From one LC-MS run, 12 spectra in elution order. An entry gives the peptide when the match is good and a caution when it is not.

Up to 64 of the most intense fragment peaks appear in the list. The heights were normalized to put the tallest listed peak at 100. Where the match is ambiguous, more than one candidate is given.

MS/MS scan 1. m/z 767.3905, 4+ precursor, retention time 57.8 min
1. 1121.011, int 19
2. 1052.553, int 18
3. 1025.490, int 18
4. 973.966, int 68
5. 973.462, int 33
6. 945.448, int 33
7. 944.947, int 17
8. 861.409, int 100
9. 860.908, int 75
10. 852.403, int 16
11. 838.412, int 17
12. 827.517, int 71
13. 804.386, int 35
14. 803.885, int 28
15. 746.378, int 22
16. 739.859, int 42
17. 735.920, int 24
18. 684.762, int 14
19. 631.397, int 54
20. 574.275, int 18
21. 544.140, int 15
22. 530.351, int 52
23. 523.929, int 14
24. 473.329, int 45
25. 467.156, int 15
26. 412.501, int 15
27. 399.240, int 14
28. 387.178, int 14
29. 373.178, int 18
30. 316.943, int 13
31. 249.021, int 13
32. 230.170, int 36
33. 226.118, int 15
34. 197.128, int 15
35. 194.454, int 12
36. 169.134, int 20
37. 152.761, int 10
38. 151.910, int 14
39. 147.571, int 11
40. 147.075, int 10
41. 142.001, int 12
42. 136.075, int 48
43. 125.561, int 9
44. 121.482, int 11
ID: (tmt)-REQGYTPSGTGN(deam)QNPAGMYPVTGPK(tmt) (75%) / (tmt)-REQ(deam)GYTPSGTGNQNPAGMYPVTGPK(tmt) (10%)
Too few site-determining ions to place the modification firmly.
Marked peaks (first sequence): 473.329 -> y2, 530.351 -> y3, 631.397 -> y4, 827.517 -> y6, 739.859 -> b12++, 803.885 -> b13++, 860.908 -> b14++, 944.947 -> b16++, 973.462 -> b17++, 852.403 -> b14-NH3++, 169.134 -> internal-PV-CO, 197.128 -> internal-PV, 226.118 -> internal-PAG, 136.075 -> Y immonium, 230.170 -> tag ion, 804.386 -> b13++ isotope, 861.409 -> b14++ isotope, 945.448 -> b16++ isotope, 973.966 -> b17++ isotope

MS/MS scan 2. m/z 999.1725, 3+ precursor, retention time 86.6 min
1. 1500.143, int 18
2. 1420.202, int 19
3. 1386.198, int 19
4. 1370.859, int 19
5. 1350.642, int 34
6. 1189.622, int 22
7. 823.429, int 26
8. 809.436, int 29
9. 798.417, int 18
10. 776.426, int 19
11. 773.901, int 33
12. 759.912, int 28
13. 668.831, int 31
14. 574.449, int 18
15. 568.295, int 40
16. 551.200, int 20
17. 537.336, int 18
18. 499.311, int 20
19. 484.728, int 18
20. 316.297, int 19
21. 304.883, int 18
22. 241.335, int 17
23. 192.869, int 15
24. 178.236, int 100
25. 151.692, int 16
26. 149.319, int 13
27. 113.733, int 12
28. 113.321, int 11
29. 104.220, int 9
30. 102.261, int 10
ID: (tmt)-DTC(cam)K(tmt)GDSGGPLVC(cam)GGVAEAVVTSGSR at M+1 (60%)
Marked peaks: 776.426 -> y8, 1189.622 -> y13, 568.295 -> b6++, 668.831 -> b9++, 773.901 -> b11++, 823.429 -> b12++

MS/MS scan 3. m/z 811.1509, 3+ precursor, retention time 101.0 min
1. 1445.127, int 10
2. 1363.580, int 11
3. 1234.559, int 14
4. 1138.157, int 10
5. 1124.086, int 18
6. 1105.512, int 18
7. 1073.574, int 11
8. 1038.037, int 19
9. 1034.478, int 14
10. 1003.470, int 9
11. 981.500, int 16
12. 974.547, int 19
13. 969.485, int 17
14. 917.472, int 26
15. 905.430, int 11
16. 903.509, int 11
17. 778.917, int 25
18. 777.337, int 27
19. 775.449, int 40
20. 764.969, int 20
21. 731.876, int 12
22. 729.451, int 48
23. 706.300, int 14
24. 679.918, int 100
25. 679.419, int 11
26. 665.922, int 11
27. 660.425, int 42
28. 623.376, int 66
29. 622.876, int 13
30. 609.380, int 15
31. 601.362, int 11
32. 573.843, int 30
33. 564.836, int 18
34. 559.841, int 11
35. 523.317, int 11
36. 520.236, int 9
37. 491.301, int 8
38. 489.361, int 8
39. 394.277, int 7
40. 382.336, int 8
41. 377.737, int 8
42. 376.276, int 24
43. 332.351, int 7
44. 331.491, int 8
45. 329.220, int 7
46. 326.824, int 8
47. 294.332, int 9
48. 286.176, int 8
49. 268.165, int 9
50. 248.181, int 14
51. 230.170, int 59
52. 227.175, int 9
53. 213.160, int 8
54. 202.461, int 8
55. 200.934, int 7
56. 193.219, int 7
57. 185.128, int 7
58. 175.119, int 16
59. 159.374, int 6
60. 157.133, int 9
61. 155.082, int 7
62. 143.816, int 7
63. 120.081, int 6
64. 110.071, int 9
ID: (tmt)-DLK(tmt)ETTVLVAQN(deam)GNIK(tmt) (99%)
Marked peaks: 376.276 -> y1, 489.361 -> y2, 660.425 -> y4, 775.449 -> y5, 903.509 -> y6, 974.547 -> y7, 523.317 -> b5++, 573.843 -> b6++, 623.376 -> b7++, 679.918 -> b8++, 729.451 -> b9++, 764.969 -> b10++, 564.836 -> b6-H2O++, 213.160 -> internal-VL, 230.170 -> tag ion

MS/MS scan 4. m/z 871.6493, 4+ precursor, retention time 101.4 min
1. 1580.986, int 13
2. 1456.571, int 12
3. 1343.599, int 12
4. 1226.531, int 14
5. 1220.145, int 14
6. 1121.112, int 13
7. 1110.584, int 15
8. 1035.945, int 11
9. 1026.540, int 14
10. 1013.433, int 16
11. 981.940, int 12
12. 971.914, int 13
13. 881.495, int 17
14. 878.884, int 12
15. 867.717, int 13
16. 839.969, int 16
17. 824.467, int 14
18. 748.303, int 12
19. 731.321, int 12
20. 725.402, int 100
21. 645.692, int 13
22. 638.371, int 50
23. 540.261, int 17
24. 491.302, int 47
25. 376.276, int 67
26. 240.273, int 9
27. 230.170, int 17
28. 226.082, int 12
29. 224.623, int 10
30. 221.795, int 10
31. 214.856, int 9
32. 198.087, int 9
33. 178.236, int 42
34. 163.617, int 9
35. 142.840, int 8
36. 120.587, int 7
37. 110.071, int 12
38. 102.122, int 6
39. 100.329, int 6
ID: MTVAHM(ox)WFDNQIHEADTTENQSGVSFDK(tmt) (75%) / M(ox)TVAHMWFDNQIHEADTTENQSGVSFDK(tmt) (10%)
Too few site-determining ions to place the modification firmly.
Marked peaks (first sequence): 376.276 -> y1, 491.302 -> y2, 638.371 -> y3, 725.402 -> y4, 824.467 -> y5, 881.495 -> y6, 540.261 -> b5, 878.884 -> b14++, 971.914 -> b16++, 1013.433 -> b17-H2O++, 110.071 -> H immonium, 230.170 -> tag ion

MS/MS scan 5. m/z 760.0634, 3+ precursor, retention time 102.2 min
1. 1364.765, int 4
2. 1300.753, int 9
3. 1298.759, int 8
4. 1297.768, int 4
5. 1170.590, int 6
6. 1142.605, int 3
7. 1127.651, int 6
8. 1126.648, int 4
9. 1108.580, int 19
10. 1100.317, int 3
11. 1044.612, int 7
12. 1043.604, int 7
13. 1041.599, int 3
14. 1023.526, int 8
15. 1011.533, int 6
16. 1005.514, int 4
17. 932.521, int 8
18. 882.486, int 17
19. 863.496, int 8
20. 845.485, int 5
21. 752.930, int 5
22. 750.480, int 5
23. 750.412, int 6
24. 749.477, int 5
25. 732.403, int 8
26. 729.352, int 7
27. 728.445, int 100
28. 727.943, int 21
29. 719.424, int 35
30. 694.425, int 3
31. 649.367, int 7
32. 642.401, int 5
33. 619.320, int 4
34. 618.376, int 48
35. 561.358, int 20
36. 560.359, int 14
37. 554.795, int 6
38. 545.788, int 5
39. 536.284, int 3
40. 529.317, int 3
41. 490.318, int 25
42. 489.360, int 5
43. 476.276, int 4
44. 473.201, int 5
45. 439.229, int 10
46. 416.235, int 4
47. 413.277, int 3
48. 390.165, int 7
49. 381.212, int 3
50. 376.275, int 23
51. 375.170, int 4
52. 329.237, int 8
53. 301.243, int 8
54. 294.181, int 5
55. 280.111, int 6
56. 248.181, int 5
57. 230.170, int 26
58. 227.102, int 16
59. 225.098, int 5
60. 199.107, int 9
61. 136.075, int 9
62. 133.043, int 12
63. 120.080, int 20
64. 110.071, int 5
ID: ITHSPLTIC(cam)FPEYTGANK(tmt) (99%)
Marked peaks: 376.275 -> y1, 490.318 -> y2, 561.358 -> y3, 618.376 -> y4, 719.424 -> y5, 882.486 -> y6, 1011.533 -> y7, 1108.580 -> y8, 554.795 -> y8++, 439.229 -> b4, 536.284 -> b5, 649.367 -> b6, 750.412 -> b7, 863.496 -> b8, 1023.526 -> b9, 1170.590 -> b10, 545.788 -> y8-H2O++, 619.320 -> y9-H2O++, 732.403 -> b7-H2O, 845.485 -> b8-H2O, 1005.514 -> b9-H2O, 1142.605 -> a10, 199.107 -> internal-PE-CO, 225.098 -> internal-HS, 227.102 -> internal-PE, 375.170 -> internal-TIC(cam), 390.165 -> internal-PEY, 110.071 -> H immonium, 120.080 -> F immonium, 133.043 -> C(cam) immonium, 136.075 -> Y immonium, 230.170 -> tag ion

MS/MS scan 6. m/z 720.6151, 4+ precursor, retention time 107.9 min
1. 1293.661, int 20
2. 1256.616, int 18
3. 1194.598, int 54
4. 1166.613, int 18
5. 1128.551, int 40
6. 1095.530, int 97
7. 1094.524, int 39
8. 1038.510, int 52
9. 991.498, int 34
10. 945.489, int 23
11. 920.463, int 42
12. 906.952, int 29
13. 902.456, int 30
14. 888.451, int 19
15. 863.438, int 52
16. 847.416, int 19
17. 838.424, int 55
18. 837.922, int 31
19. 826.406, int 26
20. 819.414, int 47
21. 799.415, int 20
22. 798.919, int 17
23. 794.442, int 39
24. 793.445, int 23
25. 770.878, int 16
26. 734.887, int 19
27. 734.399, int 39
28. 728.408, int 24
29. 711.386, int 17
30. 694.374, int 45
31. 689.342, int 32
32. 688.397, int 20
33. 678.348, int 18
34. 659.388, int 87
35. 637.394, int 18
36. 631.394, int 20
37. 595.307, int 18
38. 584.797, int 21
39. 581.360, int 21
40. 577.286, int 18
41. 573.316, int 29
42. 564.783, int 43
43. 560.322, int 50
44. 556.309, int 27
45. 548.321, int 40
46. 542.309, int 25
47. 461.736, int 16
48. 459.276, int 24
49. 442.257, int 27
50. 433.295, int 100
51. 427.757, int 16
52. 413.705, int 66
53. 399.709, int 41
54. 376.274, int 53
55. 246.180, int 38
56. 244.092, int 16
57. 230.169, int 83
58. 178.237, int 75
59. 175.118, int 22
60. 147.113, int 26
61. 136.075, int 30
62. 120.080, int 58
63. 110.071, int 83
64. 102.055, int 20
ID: (tmt)-TQTVC(cam)TFTN(deam)GALVQHQEWDGK(tmt) (90%)
Marked peaks: 376.274 -> y1, 433.295 -> y2, 548.321 -> y3, 734.399 -> y4, 863.438 -> y5, 991.498 -> y6, 1128.551 -> y7, 564.783 -> y7++, 1256.616 -> y8, 678.348 -> y9++, 734.887 -> y10++, 798.919 -> y12++, 906.952 -> y14++, 459.276 -> b2, 560.322 -> b3, 659.388 -> b4, 819.414 -> b5, 920.463 -> b6, 847.416 -> y13-H2O++, 542.309 -> b3-H2O, 902.456 -> b6-H2O, 631.394 -> a4, 244.092 -> internal-N(deam)GA, 102.055 -> E immonium, 110.071 -> H immonium, 120.080 -> F immonium, 230.169 -> tag ion, 799.415 -> y12++ isotope

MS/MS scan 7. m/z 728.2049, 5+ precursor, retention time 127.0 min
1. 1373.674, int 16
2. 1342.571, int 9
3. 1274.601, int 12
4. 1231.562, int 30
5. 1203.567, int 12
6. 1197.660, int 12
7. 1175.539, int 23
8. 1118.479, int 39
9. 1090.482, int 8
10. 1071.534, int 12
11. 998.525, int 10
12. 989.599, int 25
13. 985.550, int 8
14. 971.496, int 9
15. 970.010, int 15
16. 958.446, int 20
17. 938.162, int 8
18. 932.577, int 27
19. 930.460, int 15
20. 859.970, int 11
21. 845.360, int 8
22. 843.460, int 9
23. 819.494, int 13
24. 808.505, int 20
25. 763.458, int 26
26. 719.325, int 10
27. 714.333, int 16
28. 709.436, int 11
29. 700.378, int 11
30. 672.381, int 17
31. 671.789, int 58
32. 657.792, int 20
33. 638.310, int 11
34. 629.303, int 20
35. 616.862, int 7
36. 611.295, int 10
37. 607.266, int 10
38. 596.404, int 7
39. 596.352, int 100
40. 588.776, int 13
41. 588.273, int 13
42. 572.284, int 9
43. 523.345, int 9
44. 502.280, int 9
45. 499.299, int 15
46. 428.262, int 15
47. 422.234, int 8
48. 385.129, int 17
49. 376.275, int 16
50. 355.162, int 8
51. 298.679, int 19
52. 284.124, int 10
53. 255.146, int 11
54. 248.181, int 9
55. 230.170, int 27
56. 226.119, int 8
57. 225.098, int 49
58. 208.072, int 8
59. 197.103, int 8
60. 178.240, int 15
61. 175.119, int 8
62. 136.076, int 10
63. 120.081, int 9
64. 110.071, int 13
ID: AAVK(tmt)GYLGPEQLPDC(cam)LK(tmt)GC(cam)DVVVIPAGVPR (90%)
Marked peaks: 175.119 -> y1, 428.262 -> y4, 499.299 -> y5, 596.352 -> y6, 298.679 -> y6++, 709.436 -> y7, 808.505 -> y8, 819.494 -> b6, 932.577 -> b7, 989.599 -> b8, 672.381 -> b11++, 255.146 -> y2-NH3, 226.119 -> internal-PAG, 284.124 -> internal-GPE, 355.162 -> internal-PEQ, 843.460 -> internal-PDC(cam)LK(tmt), 136.076 -> Y immonium, 230.170 -> tag ion

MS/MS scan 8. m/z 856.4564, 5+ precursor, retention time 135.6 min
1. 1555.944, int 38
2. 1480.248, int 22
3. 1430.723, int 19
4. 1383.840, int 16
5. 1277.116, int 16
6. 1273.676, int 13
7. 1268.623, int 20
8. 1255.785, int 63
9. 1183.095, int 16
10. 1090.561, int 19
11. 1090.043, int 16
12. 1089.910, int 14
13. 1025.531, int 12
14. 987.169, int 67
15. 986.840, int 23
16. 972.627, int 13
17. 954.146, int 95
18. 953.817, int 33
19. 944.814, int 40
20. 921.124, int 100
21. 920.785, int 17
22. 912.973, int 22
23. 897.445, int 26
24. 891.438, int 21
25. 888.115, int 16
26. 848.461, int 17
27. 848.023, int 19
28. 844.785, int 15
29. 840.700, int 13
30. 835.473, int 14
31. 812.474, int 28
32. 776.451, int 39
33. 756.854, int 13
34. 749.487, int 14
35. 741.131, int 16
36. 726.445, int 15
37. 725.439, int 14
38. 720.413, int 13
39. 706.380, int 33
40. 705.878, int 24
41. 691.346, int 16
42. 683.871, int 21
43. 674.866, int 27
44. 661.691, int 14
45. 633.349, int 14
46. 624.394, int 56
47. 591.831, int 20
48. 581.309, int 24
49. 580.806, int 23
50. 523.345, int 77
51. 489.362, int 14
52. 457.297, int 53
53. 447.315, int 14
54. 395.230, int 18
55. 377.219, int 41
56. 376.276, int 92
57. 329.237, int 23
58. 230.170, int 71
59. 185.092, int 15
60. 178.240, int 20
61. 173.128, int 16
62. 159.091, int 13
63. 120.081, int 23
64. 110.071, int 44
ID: (tmt)-FQHFATQ(deam)AIHVGQEPEQWTSHAVVPPISLSTTFK(tmt) (40%) / (tmt)-FQ(deam)HFATQAIHVGQEPEQWTSHAVVPPISLSTTFK(tmt) (40%)
Too few site-determining ions to place the modification firmly.
Marked peaks (first sequence): 376.276 -> y1, 523.345 -> y2, 624.394 -> y3, 725.439 -> y4, 812.474 -> y5, 1090.561 -> b7, 581.309 -> b8++, 706.380 -> b10++, 848.461 -> b13++, 912.973 -> b14++, 1090.043 -> b17++, 1183.095 -> b18++, 1277.116 -> b20++, 897.445 -> b21+++, 921.124 -> b22+++, 1430.723 -> b23++, 954.146 -> b23+++, 1480.248 -> b24++, 987.169 -> b24+++, 1268.623 -> b20-NH3++, 395.230 -> internal-PPIS, 110.071 -> H immonium, 120.081 -> F immonium, 159.091 -> W immonium, 230.170 -> tag ion

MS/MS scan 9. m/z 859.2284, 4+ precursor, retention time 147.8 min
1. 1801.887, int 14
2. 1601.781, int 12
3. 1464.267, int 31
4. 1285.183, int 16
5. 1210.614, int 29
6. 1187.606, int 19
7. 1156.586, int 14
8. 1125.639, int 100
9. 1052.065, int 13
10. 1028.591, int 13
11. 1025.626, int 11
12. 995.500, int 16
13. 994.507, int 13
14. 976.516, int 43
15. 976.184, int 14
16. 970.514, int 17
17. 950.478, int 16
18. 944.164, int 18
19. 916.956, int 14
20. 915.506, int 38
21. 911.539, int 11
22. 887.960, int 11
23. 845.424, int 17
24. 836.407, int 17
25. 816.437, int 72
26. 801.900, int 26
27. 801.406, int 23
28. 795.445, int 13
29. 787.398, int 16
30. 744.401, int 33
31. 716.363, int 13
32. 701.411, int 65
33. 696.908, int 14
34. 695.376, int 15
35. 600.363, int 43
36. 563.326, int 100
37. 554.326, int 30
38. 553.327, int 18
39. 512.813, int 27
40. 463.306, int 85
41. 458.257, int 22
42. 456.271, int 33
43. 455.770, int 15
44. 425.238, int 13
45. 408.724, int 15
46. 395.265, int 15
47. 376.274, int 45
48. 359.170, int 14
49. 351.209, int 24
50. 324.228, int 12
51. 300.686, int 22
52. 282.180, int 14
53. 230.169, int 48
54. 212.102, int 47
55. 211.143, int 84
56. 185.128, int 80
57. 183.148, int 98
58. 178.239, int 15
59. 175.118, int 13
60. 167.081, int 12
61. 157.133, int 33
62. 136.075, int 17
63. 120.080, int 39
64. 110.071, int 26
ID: IALPLPNFSSLNLRETNLDSLPLVDTHSK(tmt) (90%)
Marked peaks: 376.274 -> y1, 463.306 -> y2, 600.363 -> y3, 300.686 -> y3++, 701.411 -> y4, 351.209 -> y4++, 816.437 -> y5, 408.724 -> y5++, 915.506 -> y6, 458.257 -> y6++, 1028.591 -> y7, 1125.639 -> y8, 563.326 -> y8++, 976.184 -> y24+++, 185.128 -> b2, 395.265 -> b4, 157.133 -> a2, 183.148 -> internal-LP-CO, 211.143 -> internal-LP, 212.102 -> internal-PN, 282.180 -> internal-ALP, 324.228 -> internal-LPL, 359.170 -> internal-PNF, 425.238 -> internal-PLVD, 110.071 -> H immonium, 120.080 -> F immonium, 230.169 -> tag ion, 976.516 -> y24+++ isotope

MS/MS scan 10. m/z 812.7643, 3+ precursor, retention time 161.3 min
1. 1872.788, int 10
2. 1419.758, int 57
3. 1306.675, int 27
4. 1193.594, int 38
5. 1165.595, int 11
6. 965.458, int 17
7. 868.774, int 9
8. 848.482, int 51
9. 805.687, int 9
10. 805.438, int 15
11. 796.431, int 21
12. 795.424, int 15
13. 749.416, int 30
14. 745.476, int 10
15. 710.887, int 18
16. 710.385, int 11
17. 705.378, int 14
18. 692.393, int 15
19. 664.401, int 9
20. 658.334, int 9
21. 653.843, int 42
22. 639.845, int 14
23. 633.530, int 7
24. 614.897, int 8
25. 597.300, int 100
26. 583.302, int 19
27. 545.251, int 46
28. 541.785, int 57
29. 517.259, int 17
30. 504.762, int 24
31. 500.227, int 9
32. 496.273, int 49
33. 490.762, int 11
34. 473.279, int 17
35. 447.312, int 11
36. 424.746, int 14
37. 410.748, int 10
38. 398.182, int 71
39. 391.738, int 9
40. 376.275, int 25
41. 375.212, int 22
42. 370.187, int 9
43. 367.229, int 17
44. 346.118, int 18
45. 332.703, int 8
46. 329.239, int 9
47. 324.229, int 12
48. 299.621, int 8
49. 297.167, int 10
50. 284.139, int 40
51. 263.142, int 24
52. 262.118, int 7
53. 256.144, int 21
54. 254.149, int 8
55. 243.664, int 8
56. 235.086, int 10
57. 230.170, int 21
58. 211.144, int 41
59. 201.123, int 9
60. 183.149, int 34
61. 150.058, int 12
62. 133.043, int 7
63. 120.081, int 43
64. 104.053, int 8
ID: (tmt)-HEPVGVC(cam)GQIIPWNFPLLM (99%)
Marked peaks: 150.058 -> y1, 263.142 -> y2, 473.279 -> y4, 367.229 -> b1, 496.273 -> b2, 297.167 -> b3++, 692.393 -> b4, 749.416 -> b5, 375.212 -> b5++, 848.482 -> b6, 424.746 -> b6++, 504.762 -> b7++, 1193.594 -> b9, 597.300 -> b9++, 1306.675 -> b10, 653.843 -> b10++, 1419.758 -> b11, 710.385 -> b11++, 664.401 -> a4, 1165.595 -> a9, 183.149 -> internal-IP-CO, 211.144 -> internal-IP, 254.149 -> internal-PVG, 256.144 -> internal-PW-CO, 262.118 -> internal-NF, 284.139 -> internal-PW, 324.229 -> internal-IIP, 346.118 -> internal-C(cam)GQ, 398.182 -> internal-PWN, 545.251 -> internal-PWNF, 104.053 -> M immonium, 120.081 -> F immonium, 133.043 -> C(cam) immonium, 230.170 -> tag ion, 710.887 -> b11++ isotope

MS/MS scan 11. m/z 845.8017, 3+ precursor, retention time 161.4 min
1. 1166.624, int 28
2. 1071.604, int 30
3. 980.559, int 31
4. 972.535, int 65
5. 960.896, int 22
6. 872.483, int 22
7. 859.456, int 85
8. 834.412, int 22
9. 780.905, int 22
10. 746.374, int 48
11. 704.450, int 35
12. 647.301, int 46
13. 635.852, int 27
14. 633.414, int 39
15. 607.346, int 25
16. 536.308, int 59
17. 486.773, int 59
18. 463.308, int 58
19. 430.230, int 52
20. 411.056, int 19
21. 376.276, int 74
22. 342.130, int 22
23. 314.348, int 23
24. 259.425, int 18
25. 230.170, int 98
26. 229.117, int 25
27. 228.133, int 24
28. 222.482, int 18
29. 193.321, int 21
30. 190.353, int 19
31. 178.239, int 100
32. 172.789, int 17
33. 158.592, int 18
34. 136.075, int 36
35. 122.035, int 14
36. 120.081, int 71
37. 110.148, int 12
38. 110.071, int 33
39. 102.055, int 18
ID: (tmt)-ADC(cam)AVLIVAAGVGEFEAGISK(tmt) (99%)
Marked peaks: 376.276 -> y1, 463.308 -> y2, 633.414 -> y4, 704.450 -> y5, 980.559 -> y7, 1166.624 -> y9, 647.301 -> b4, 746.374 -> b5, 859.456 -> b6, 972.535 -> b7, 1071.604 -> b8, 228.133 -> internal-AGV, 102.055 -> E immonium, 120.081 -> F immonium, 230.170 -> tag ion

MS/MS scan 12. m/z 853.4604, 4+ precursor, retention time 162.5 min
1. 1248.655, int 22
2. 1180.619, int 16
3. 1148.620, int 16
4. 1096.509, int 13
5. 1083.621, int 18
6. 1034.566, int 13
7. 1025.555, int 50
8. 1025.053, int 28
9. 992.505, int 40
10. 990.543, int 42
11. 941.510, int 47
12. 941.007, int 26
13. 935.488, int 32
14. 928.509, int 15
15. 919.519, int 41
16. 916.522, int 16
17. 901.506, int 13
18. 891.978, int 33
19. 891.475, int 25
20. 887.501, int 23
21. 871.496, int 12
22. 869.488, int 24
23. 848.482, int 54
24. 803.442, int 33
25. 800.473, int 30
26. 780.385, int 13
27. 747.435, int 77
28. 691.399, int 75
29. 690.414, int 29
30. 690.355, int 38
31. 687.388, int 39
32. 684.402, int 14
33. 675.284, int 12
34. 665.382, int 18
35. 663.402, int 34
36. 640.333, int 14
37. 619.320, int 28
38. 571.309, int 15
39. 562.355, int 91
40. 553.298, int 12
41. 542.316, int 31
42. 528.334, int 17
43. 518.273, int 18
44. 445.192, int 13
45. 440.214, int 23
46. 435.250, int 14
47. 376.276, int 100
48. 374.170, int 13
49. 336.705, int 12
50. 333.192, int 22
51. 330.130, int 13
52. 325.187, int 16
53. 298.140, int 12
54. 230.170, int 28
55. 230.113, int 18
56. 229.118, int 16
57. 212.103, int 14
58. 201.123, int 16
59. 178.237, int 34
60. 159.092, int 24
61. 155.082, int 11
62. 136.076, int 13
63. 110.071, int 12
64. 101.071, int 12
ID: AGTLDLSLTVQGMQHVVSVEEALLATGQWK(tmt) (90%)
Marked peaks: 376.276 -> y1, 562.355 -> y2, 690.414 -> y3, 747.435 -> y4, 848.482 -> y5, 919.519 -> y6, 230.113 -> b3, 571.309 -> b6, 901.506 -> y6-H2O, 871.496 -> y14-H2O++, 212.103 -> b3-H2O, 325.187 -> b4-H2O, 440.214 -> b5-H2O, 553.298 -> b6-H2O, 640.333 -> b7-H2O, 101.071 -> a2, 330.130 -> internal-EEA, 445.192 -> internal-SVEE, 110.071 -> H immonium, 159.092 -> W immonium, 230.170 -> tag ion

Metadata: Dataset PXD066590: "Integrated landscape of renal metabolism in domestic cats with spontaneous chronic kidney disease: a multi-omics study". Species of origin: Felis catus. Recorded for this sample: material: kidney medulla. The protease used was trypsin. Which instrument? Orbitrap Fusion Lumos.